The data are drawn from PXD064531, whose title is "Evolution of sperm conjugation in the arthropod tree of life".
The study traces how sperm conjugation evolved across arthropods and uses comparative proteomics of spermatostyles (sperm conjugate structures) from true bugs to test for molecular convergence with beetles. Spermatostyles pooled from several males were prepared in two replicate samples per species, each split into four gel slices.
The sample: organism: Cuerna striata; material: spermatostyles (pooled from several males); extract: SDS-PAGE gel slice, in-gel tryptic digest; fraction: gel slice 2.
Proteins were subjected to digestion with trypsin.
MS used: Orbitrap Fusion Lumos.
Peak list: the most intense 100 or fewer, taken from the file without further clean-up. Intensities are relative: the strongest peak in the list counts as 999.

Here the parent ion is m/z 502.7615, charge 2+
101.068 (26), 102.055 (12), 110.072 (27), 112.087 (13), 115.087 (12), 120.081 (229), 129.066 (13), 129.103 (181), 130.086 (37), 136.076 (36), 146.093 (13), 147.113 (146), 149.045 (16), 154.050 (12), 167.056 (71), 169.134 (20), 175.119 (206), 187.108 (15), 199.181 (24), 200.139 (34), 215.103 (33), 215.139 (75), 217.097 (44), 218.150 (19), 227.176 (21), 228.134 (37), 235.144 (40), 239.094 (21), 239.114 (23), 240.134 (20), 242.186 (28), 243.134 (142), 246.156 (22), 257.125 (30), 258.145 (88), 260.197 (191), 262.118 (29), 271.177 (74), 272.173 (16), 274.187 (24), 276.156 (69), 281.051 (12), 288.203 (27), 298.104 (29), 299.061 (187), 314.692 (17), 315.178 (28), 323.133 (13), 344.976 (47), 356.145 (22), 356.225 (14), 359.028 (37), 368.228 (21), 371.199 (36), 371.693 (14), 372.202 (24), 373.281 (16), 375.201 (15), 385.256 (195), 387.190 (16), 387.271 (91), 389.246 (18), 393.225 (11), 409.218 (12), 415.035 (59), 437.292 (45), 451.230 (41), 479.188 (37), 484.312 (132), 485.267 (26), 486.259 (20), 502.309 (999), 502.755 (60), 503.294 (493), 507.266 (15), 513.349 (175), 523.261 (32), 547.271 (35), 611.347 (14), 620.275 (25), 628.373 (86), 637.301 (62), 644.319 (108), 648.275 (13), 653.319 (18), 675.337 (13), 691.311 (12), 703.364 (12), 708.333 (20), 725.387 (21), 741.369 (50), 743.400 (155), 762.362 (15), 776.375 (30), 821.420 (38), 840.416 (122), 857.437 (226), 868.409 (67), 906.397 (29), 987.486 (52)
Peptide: FNDDKPIR
Certainty: firm, 99%
PTMs: none; Chemical formula: C44H69N13O14; Matched intensity: 25%; Backbone bonds with an ion: 7 of 7; Source protein: PLAT domain-containing protein (g.17164, A0A1B6EYU3); Protein positions: 1097-1104; Precursor neutral mass: 1003.508 Da; Order not shown by the fragments: none
Assignments: 175.12 y1; 288.20 y2; 385.26 y3; 513.35 y4; 628.37 y5; 314.69 y5++; 743.40 y6; 857.44 y7; 262.12 b2; 620.28 b5; 271.18 y2-NH3; 368.23 y3-NH3; 611.35 y5-NH3; 725.39 y6-H2O; 840.42 y7-NH3; 112.09 imm(R-NH3); 120.08 imm(F)